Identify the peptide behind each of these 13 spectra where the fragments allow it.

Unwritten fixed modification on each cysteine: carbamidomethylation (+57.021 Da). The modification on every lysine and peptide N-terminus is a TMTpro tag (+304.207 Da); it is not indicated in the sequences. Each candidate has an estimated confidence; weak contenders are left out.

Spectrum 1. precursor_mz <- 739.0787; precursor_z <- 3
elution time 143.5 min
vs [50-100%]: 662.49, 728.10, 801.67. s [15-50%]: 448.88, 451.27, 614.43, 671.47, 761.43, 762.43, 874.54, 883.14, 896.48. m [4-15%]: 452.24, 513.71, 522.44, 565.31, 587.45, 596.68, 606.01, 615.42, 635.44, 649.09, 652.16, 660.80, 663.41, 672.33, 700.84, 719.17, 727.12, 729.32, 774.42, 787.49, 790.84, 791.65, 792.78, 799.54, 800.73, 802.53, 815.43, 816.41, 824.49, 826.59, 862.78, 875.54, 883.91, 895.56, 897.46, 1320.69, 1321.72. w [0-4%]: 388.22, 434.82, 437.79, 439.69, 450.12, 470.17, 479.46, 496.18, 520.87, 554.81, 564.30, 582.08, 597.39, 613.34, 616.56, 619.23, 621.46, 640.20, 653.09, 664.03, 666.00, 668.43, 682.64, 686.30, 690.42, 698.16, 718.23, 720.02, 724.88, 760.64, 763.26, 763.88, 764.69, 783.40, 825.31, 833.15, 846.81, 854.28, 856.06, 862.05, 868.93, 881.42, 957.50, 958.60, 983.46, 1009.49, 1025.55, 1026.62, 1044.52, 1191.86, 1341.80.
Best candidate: FESFPAGSTLIFYK
Probability: 99%
Modifications: only the fixed ones | Theoretical neutral mass: 2214.2222 Da | Precursor error: -3.6 ppm | Share of listed intensity explained: 57% | Backbone bonds with an ion: 7 of 13 | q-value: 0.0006
Assigned peaks:
451.27: y1
597.39: y2-NH3
614.43: y2
615.42: y2 iso1
662.49: b10-H2O 2+
668.43: b3
671.47: b10 2+
700.84: y10 2+
728.10: b11 2+
761.43: y3
762.43: y3 iso1
774.42: y11 2+
801.67: b12 2+
815.43: b4
816.41: b4 iso1
874.54: y4
875.54: y4 iso1
883.14: b13 2+
983.46: b6

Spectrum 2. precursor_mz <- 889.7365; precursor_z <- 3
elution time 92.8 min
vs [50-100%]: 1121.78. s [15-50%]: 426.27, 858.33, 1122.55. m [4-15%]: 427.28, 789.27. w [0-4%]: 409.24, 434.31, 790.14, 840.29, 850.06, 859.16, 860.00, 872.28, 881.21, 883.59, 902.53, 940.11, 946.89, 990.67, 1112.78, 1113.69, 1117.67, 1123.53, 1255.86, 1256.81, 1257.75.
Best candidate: ECRPGGSCAPCGGDLTFDPGPR
Probability: 60%
Assigned peaks:
426.27: y4
427.28: y4 iso1
789.27: y7
1121.78: b18 2+

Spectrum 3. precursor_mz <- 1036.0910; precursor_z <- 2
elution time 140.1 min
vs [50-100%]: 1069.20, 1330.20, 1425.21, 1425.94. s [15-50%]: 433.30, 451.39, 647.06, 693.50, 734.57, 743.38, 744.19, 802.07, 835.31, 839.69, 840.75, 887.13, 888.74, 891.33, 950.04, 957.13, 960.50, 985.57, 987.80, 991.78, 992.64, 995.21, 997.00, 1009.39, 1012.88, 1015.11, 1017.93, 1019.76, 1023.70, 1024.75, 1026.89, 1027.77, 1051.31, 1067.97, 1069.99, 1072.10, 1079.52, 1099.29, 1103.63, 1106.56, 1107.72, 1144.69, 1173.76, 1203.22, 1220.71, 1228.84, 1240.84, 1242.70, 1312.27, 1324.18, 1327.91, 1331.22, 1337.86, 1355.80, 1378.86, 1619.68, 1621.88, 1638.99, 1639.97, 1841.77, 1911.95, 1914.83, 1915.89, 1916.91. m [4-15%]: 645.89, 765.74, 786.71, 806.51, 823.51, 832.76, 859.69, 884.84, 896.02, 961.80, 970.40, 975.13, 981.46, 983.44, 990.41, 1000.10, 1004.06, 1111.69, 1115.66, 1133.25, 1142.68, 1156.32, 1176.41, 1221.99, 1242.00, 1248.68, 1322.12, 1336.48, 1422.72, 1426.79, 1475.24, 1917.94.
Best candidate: QPSVIYSWIQNK
Probability: 90%
Modifications: only the fixed ones | Theoretical neutral mass: 2070.1759 Da | Precursor error: -4.1 ppm | Share of listed intensity explained: 12% | Backbone bonds with an ion: 7 of 11 | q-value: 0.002 | Species: Homo sapiens
Assigned peaks:
433.30: b1
451.39: y1
693.50: y3
806.51: y4
992.64: y5 or b6
1079.52: y6
1242.70: y7
1248.68: b8-NH3
1355.80: y8
1378.86: b9
1638.99: y11
1639.97: y11 iso1

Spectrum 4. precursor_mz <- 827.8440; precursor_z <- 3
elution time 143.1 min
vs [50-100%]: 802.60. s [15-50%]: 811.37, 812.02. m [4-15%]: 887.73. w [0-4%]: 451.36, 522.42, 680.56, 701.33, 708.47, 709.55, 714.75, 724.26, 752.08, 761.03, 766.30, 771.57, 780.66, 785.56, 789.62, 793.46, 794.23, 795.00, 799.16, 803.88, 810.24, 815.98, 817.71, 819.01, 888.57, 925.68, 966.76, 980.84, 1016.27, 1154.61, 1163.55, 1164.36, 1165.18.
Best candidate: LKEPGLLSLVDWAK
Probability: 90%
Modifications: only the fixed ones | Theoretical neutral mass: 2480.5188 Da | Precursor error: -3.5 ppm | Share of listed intensity explained: 15% | Backbone bonds with an ion: 6 of 13 | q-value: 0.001 | Species: Homo sapiens
Assigned peaks:
451.36: y1
522.42: y2
680.56: b7 2+
708.47: y3
709.55: y3 iso1
724.26: b8 2+
771.57: b9-H2O 2+
780.66: b9 2+
887.73: b11 2+
1016.27: b13 2+

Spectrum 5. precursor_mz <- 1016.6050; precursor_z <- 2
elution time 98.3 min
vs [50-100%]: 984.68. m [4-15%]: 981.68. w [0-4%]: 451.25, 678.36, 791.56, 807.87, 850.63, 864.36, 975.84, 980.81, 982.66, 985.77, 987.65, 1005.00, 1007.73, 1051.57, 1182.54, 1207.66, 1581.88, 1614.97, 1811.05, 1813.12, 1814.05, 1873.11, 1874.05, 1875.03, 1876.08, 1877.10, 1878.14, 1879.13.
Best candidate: LKMPEM(ox)NIK
Probability: 90%
Modifications: oxidation on M6 | Theoretical neutral mass: 2031.2042 Da | Precursor error: -4.3 ppm | Share of listed intensity explained: 16% | Backbone bonds with an ion: 5 of 8 | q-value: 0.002 | Species: Homo sapiens
Assigned peaks:
451.25: y1
678.36: y3
850.63: b2
981.68: b3
982.66: b3 iso1
1007.73: prec-H2O 2+
1051.57: y6
1207.66: b5
1581.88: b8

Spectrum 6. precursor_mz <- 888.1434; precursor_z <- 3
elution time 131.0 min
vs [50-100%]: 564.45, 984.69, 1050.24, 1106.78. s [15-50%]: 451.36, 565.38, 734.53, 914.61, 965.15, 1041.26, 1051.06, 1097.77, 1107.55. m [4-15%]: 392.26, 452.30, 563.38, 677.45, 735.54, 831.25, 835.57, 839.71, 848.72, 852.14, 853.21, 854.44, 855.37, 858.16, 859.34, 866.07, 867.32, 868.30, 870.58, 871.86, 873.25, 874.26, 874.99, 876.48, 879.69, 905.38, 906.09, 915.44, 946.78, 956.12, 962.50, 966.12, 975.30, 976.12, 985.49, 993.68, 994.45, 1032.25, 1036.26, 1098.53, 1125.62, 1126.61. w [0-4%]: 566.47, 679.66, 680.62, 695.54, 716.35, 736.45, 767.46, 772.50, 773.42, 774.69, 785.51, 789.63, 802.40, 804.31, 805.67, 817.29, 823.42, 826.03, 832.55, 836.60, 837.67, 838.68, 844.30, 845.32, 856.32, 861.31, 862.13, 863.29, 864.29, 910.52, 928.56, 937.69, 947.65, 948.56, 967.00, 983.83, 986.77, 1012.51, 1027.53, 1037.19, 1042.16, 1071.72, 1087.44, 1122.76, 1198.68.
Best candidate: SSGGSSSGTITDEDELTGILK
Probability: 99%
Modifications: only the fixed ones | Theoretical neutral mass: 2661.3842 Da | Precursor error: +9.1 ppm | Share of listed intensity explained: 58% | Backbone bonds with an ion: 12 of 20 | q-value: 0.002 | Species: Homo sapiens
Assigned peaks:
392.26: b1
451.36: y1
452.30: y1 iso1
564.45: y2
677.45: y3
734.53: y4
735.54: y4 iso1
767.46: b6
826.03: y12 2+
835.57: y5
836.60: y5 iso1
854.44: b7
858.16: b15 2+
876.48: y13 2+
914.61: b16 2+
956.12: b17-H2O 2+
965.15: b17 2+
984.69: b18-H2O 2+
993.68: b18 2+
1012.51: b9
1041.26: b19-H2O 2+
1050.24: b19 2+
1097.77: b20-H2O 2+
1106.78: b20 2+
1125.62: b10
1126.61: b10 iso1

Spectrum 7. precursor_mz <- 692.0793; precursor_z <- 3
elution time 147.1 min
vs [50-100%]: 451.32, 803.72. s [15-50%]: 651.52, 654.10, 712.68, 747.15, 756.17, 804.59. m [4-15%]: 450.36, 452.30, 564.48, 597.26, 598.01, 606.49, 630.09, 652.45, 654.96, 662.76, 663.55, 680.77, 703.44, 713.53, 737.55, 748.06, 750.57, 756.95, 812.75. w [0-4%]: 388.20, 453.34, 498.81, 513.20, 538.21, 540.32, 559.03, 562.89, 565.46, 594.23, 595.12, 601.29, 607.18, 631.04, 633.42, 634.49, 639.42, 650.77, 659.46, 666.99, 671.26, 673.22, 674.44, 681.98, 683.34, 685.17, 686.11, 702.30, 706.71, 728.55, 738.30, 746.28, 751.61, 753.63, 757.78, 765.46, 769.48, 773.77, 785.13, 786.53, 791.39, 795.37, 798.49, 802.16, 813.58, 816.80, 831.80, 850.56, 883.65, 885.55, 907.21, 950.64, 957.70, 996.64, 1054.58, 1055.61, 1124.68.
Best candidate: TSWGFLQSLVSIK
Probability: 99%
Modifications: only the fixed ones | Theoretical neutral mass: 2073.2120 Da | Precursor error: +2.0 ppm | Share of listed intensity explained: 67% | Backbone bonds with an ion: 6 of 12 | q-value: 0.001 | Species: Homo sapiens
Assigned peaks:
451.32: y1
452.30: y1 iso1
498.81: b6 2+
564.48: y2
565.46: y2 iso1
606.49: b8 2+
651.52: y3
652.45: y3 iso1
654.10: b9-H2O 2+
662.76: b9 2+
712.68: b10 2+
747.15: b11-H2O 2+
750.57: y4
751.61: y4 iso1
756.17: b11 2+
803.72: b12-H2O 2+
812.75: b12 2+

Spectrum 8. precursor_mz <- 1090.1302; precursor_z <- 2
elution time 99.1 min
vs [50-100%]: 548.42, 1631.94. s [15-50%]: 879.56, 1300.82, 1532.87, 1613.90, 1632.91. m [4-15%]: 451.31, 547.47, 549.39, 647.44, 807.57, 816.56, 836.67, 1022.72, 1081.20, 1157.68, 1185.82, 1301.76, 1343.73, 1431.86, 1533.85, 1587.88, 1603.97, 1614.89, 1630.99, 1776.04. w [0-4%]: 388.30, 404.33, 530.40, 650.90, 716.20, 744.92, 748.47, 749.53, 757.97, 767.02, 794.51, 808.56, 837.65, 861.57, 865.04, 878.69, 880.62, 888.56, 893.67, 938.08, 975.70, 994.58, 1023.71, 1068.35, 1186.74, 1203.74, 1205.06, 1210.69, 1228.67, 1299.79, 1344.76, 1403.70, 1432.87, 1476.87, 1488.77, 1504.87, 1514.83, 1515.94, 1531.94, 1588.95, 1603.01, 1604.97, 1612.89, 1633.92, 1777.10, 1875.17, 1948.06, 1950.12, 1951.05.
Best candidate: VKGEYDMTVPK
Probability: 99%
Modifications: only the fixed ones | Theoretical neutral mass: 2178.2540 Da | Precursor error: -3.7 ppm | Share of listed intensity explained: 83% | Backbone bonds with an ion: 10 of 10 | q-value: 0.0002 | Species: Homo sapiens
Assigned peaks:
404.33: b1
451.31: y1
530.40: y2-H2O
548.42: y2
549.39: y2 iso1
647.44: y3
650.90: b6 2+
748.47: y4
749.53: y4 iso1
767.02: b8 2+
816.56: b9 2+
836.67: b2
837.65: b2 iso1
861.57: y5-H2O
879.56: y5
880.62: y5 iso1
888.56: y10 2+
893.67: b3
994.58: y6
1022.72: b4
1023.71: b4 iso1
1081.20: prec-H2O 2+
1157.68: y7
1185.82: b5
1186.74: b5 iso1
1300.82: b6
1301.76: b6 iso1
1343.73: y9
1344.76: y9 iso1
1431.86: b7
1432.87: b7 iso1
1514.83: b8-H2O
1532.87: b8
1533.85: b8 iso1
1603.97: a9
1613.90: b9-H2O
1631.94: b9
1632.91: b9 iso1
1776.04: y10
1777.10: y10 iso1

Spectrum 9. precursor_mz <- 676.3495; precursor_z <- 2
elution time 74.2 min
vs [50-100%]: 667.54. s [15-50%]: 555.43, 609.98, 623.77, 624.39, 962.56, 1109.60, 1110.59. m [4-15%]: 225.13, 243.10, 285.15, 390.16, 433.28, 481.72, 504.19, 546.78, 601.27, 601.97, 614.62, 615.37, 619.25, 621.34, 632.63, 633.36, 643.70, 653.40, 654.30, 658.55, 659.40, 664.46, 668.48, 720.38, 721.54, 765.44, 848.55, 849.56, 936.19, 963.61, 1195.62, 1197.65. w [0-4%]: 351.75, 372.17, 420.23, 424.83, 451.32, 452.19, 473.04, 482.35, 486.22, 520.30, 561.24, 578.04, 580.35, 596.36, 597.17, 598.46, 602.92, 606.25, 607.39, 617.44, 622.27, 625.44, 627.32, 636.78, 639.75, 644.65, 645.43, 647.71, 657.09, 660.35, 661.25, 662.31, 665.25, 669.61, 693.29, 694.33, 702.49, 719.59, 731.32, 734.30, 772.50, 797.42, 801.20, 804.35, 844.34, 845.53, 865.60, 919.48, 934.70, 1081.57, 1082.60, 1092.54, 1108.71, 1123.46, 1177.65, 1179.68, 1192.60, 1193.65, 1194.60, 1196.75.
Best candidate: QSTVQNFHS
Probability: 99%
Modifications: only the fixed ones | Theoretical neutral mass: 1350.6853 Da | Precursor error: -0.6 ppm | Share of listed intensity explained: 48% | Backbone bonds with an ion: 7 of 8 | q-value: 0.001 | Species: Homo sapiens
Assigned peaks:
225.13: y2-H2O
243.10: y2
372.17: y3-H2O
390.16: y3
433.28: b1
486.22: y4-H2O
504.19: y4
621.34: b3
622.27: b3 iso1
623.77: b8 2+
667.54: prec-H2O 2+
702.49: b4-H2O
720.38: b4
731.32: y6
848.55: b5
849.56: b5 iso1
919.48: y8
962.56: b6
963.61: b6 iso1
1081.57: a7
1092.54: b7-NH3
1109.60: b7
1110.59: b7 iso1

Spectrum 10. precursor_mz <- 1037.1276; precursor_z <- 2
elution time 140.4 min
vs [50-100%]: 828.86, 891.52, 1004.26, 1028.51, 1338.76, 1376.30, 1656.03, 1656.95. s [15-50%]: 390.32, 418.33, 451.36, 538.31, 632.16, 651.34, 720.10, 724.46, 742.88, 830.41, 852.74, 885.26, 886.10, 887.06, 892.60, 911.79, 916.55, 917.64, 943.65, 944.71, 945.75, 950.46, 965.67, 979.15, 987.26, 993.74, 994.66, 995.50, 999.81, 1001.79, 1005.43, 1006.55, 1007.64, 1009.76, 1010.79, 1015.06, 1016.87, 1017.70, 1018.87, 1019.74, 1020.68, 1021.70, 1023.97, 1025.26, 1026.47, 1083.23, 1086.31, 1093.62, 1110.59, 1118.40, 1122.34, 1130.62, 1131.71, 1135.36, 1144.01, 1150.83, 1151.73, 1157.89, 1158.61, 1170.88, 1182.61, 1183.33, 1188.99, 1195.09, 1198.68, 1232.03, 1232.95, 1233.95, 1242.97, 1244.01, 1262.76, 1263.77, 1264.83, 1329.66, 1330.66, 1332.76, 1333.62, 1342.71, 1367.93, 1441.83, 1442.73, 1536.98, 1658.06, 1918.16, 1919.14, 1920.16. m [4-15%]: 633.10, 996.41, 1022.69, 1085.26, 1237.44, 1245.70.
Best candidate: IPLLSDLTHQISK
Probability: 99%
Modifications: only the fixed ones | Theoretical neutral mass: 2072.2491 Da | Precursor error: -4.1 ppm | Share of listed intensity explained: 27% | Backbone bonds with an ion: 9 of 12 | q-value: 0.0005 | Species: Homo sapiens
Assigned peaks:
390.32: a1
418.33: b1
451.36: y1
538.31: y2
651.34: y3
828.86: y12 2+
916.55: y5
917.64: y5 iso1
943.65: b6
944.71: b6 iso1
1017.70: y6
1018.87: y6 iso1
1028.51: prec-H2O 2+
1130.62: y7
1131.71: y7 iso1
1157.89: b8
1245.70: y8
1332.76: y9
1333.62: y9 iso1
1656.03: y12
1656.95: y12 iso1

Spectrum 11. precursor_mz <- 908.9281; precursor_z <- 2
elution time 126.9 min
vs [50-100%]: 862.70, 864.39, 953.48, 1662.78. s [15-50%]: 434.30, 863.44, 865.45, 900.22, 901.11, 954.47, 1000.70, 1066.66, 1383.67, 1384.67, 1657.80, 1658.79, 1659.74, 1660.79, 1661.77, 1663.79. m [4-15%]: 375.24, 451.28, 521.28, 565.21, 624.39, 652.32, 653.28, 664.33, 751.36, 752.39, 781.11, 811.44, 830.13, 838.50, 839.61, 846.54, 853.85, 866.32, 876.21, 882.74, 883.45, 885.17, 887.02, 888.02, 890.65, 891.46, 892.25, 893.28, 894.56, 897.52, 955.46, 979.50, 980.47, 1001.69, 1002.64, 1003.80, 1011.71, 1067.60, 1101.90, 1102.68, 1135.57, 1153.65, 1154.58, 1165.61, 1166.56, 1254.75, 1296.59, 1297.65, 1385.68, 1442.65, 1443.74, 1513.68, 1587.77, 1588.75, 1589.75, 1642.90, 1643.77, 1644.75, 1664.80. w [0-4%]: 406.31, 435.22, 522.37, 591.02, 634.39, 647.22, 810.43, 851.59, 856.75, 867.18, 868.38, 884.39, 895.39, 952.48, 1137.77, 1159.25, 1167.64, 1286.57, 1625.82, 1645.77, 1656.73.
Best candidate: ESMWDLSCETVR
Probability: 99%
Modifications: only the fixed ones | Theoretical neutral mass: 1815.8456 Da | Precursor error: -2.2 ppm | Share of listed intensity explained: 45% | Backbone bonds with an ion: 9 of 11 | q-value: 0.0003 | Species: Homo sapiens
Assigned peaks:
375.24: y3
406.31: a1
434.30: b1
435.22: b1 iso1
521.28: b2
624.39: a3
634.39: b3-H2O
647.22: y5-NH3
652.32: b3
653.28: b3 iso1
664.33: y5
751.36: y6
752.39: y6 iso1
810.43: a4
838.50: b4
839.61: b4 iso1
846.54: y7-H2O
864.39: y7
865.45: y7 iso1
900.22: prec-H2O 2+
953.48: b5
954.47: b5 iso1
979.50: y8
980.47: y8 iso1
1066.66: b6
1067.60: b6 iso1
1135.57: b7-H2O
1153.65: b7
1154.58: b7 iso1
1165.61: y9
1296.59: y10
1297.65: y10 iso1
1383.67: y11
1442.65: b9
1443.74: b9 iso1
1642.90: b11
1643.77: b11 iso1

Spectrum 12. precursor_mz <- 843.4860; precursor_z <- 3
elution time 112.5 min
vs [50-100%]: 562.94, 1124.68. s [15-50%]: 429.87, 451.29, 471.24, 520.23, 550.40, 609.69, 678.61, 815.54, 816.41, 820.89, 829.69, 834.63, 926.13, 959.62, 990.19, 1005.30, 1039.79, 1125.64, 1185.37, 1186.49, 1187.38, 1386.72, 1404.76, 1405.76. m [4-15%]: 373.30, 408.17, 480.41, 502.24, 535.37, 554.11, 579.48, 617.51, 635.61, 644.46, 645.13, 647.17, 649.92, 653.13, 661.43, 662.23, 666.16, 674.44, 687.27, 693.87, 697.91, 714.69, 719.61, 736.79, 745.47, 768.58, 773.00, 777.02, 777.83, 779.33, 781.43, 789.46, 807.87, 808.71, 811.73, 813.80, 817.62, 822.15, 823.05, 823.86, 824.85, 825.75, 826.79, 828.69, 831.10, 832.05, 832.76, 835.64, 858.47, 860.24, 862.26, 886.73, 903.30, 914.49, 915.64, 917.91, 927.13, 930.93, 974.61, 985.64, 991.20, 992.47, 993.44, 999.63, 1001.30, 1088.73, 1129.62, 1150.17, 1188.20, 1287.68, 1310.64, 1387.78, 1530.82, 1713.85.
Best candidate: SQPQLTQMSVPLVHQVK
Probability: 99%
Modifications: only the fixed ones | Theoretical neutral mass: 2527.4442 Da | Precursor error: -3.2 ppm | Share of listed intensity explained: 49% | Backbone bonds with an ion: 12 of 16 | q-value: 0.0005 | Species: Homo sapiens
Assigned peaks:
429.87: b5 2+
451.29: y1
480.41: b6 2+
502.24: b2-H2O
520.23: b2
550.40: y2
562.94: y7 2+
609.69: b8 2+
617.51: b3
644.46: b9-H2O 2+
661.43: y3-NH3
693.87: b10-H2O 2+
745.47: b4
807.87: b12 2+
815.54: y4
816.41: y4 iso1
858.47: b5
914.49: y5
926.13: b14 2+
959.62: b6
990.19: b15 2+
1005.30: y15 2+
1039.79: b16 2+
1124.68: y7
1125.64: y7 iso1
1287.68: b9-H2O
1386.72: b10-H2O
1387.78: b10-H2O iso1
1404.76: b10
1405.76: b10 iso1
1713.85: b13

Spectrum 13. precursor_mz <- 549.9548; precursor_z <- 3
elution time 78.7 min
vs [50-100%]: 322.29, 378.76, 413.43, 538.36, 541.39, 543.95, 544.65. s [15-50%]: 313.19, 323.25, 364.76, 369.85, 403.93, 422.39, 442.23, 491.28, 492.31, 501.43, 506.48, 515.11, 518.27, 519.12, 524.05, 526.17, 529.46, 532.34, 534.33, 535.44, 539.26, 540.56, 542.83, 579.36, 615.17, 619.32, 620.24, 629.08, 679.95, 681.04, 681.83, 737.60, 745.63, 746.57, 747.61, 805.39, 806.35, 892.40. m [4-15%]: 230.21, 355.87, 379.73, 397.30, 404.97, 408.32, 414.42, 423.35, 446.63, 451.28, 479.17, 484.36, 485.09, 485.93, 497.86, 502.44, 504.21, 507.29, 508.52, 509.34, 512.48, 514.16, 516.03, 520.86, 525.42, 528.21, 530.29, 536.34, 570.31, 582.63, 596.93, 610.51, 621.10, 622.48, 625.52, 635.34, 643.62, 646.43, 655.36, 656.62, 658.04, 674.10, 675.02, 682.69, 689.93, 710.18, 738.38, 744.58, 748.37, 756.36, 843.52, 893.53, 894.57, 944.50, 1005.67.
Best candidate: HSNLSWQSQTR
Probability: 99%
Modifications: only the fixed ones | Theoretical neutral mass: 1646.8450 Da | Precursor error: -1.4 ppm | Share of listed intensity explained: 30% | Backbone bonds with an ion: 8 of 10 | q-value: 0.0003 | Species: Homo sapiens
Assigned peaks:
322.29: b3 2+
378.76: b4 2+
422.39: b5 2+
442.23: b1
446.63: y7 2+
491.28: y4
515.11: b6 2+
529.46: b2
530.29: b2 iso1
543.95: prec-H2O 3+
579.36: b7 2+
619.32: y5
620.24: y5 iso1
737.60: b10 2+
756.36: b4
805.39: y6
806.35: y6 iso1
843.52: b5
892.40: y7
893.53: y7 iso1

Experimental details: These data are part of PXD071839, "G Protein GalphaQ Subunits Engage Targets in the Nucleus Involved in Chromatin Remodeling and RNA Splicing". Material from Homo sapiens was analysed. Experimental condition: strain: HEK293A; material: cells; extract: streptavidin pulldown of biotinylated proteins; multiplexed conditions: Galphaq(Q209L)-TurboID, Galphaq(wild type)-TurboID, TurboID-CaaX control. The protease here was trypsin. The spectra come from Orbitrap Fusion, and fragmentation was by CID. Expect fragment mass errors of up to 0.5 m/z.